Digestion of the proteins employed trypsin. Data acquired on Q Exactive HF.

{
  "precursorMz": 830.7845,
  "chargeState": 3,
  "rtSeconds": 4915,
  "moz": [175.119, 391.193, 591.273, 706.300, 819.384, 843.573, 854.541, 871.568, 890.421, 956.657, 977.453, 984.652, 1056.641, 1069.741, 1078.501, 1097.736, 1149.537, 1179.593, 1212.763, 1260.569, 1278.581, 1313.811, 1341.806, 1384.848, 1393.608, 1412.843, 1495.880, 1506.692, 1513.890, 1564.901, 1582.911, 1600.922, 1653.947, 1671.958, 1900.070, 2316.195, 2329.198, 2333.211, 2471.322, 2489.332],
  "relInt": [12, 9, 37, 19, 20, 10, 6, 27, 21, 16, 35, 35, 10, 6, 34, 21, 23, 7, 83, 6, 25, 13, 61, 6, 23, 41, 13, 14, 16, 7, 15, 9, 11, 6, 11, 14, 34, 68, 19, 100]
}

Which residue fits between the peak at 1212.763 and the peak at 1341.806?
The observed gap, 129.043, agrees with the residue mass of glutamate (E), 129.043.

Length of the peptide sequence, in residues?
20 residues long.

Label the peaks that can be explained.
y1 (175.119); y3 (391.193); y5 (591.273); y6 (706.300); y7 (819.384); a5 (843.573); b5-17 (854.541); b5 (871.568); y8 (890.421); a6 (956.657); y9 (977.453); b6 (984.652); a7 (1069.741); y10 (1078.501); b7 (1097.736); y11 (1149.537); b8 (1212.763); y12-18 (1260.569); y12 (1278.581); a9 (1313.811); b9 (1341.806); a10 (1384.848); y13 (1393.608); b10 (1412.843); b11-18 (1495.880); y14 (1506.692); b11 (1513.890); b12-18 (1582.911); b12 (1600.922); b13-18 (1653.947); b13 (1671.958); b15 (1900.070)

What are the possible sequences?
(+304.21)-RPTVLILDEATSALDAESER
Chance of being right: 99%